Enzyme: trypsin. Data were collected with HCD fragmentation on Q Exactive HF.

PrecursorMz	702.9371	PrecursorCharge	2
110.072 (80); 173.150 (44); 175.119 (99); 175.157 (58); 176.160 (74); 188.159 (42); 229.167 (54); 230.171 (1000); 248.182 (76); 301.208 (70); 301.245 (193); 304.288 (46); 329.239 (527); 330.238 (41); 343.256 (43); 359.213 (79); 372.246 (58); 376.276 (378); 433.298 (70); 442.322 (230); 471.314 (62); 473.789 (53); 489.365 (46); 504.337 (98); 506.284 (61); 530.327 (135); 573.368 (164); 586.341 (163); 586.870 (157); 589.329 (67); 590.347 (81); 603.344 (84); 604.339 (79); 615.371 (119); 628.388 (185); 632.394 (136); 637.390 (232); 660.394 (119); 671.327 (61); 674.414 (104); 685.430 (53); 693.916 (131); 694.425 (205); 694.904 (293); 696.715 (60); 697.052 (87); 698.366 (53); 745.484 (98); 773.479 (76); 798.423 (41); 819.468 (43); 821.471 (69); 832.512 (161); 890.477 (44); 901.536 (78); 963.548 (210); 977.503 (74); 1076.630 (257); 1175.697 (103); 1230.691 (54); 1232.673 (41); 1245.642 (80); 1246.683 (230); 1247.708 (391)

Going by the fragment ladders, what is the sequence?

For precursor m/z 702.9371 and charge 2+: neutral mass 1403.860 Da.

y ions, from the C-terminus, starting at water plus a proton (19.018):
y1 376.276: +357.258 = K(+229.16)
y2 504.337: +128.061 = Q
y3 632.394: +128.057 = Q
y4 745.484: +113.090 = L/I
y5 832.512: +87.028 = S
y6 963.548: +131.036 = M
y7 1076.630: +113.082 = L/I
Difference between MH+ and the last y ion: 328.24 = V with the terminal +229.16

Reading the b ions from the N-terminus, with a proton (1.007) as the start:
b1 329.239: +328.232 = V with the terminal +229.16
b2 442.322: +113.083 = L/I
b3 573.368: +131.046 = M
b4 660.394: +87.026 = S
b5 773.479: +113.085 = L/I
b6 901.536: +128.057 = Q
Mass difference, last b ion to MH+ minus H2O: 485.32 = a gap consistent with K(+229.16) + Q

Sequence matched: [+229.1629]-VIMSLQQK[+229.1629] (theoretical mass 1403.858 Da). Note that the steps do not separate L from I.

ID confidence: 0.99
Labelled peaks: tag ion 230.171, b1 329.239, y1 376.276, y7 1076.630, b2 442.322, y6 963.548, p-NH3(2+) 694.425, a1 301.245, b3 573.368, y5 832.512, y3 632.394, b4 660.394, y3-NH3 615.371, y2 504.337, y4 745.484, b6 901.536, b5 773.479